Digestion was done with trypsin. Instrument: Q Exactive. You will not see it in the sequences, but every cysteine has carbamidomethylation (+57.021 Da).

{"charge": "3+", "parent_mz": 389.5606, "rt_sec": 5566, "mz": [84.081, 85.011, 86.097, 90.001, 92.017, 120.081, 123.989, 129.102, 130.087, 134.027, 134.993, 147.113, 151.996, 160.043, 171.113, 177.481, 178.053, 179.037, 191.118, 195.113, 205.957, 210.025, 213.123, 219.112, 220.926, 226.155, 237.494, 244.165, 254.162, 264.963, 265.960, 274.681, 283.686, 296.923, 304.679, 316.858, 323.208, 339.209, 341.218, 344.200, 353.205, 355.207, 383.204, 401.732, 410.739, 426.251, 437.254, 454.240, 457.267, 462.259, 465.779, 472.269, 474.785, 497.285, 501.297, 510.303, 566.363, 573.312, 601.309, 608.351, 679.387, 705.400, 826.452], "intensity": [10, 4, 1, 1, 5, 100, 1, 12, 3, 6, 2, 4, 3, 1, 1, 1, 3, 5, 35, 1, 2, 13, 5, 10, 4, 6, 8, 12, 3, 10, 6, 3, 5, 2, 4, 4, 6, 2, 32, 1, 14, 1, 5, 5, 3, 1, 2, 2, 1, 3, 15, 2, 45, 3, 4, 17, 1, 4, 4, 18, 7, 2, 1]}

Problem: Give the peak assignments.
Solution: 120.081: imm F, 474.785: y8++, 191.118: a2+, 341.218: y3+, 608.351: int(PREPK), 510.303: y9++, 465.779: y8-H2O++, 244.165: y2+, 129.102: y1-H2O+, 219.112: b2+, 84.081: imm K-NH3, 226.155: y2-H2O+, 323.208: y3-H2O+, 283.686: y5++, 383.204: int(PRE), 601.309: b5+, 147.113: y1+, 316.858: y8+++, 501.297: y9-H2O++, 573.312: a5+, 254.162: int(PR), 462.259: b8++, 130.087: y1-NH3+, 705.400: int(PREPKP), 454.240: int(APRE), 472.269: b4+, 195.113: int(PP), 826.452: b7+, 171.113: y3++, 566.363: y5+

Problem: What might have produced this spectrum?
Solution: FAPREPKPPK
Probability correct: 0.99
Other possibilities: nothing close